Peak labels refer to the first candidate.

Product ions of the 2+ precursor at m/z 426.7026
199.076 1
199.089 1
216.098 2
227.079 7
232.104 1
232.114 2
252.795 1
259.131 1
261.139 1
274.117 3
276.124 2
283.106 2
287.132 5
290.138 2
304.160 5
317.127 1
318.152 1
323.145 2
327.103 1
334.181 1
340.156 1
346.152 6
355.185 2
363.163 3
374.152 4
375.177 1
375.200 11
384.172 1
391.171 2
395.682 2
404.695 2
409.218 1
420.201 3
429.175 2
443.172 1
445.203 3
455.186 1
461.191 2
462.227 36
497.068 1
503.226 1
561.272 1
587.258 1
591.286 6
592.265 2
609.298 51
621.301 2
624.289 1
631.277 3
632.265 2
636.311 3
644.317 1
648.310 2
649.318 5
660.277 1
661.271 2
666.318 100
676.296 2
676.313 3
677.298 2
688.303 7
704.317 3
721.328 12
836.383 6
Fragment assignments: {"666.318": "y6", "609.298": "y5", "462.227": "y4", "375.200": "y3", "591.286": "y5-18", "287.132": "y2-17", "304.160": "y2", "363.163": "internal-GFSA", "445.203": "y4-17", "592.265": "y5-17", "648.310": "y6-18", "391.171": "b3", "660.277": "b6-18"}
Putative peptide: WGFSAER - confident
PTMs: none | Molecular formula: C39H53N11O11 | Calculated mass: 851.3926 Da | Error: -2.3 ppm | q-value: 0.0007 | Precursor neutral mass: 851.391 Da | Stretches of unproven order: E6-R7

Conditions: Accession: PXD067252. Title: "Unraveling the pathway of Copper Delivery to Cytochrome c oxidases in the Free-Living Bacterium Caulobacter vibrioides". The sample was obtained from Caulobacter vibrioides NA1000. Experimental condition: strain: NA1000; material: whole cells. Digestion protease: trypsin. The measurements were made on timsTOF Pro.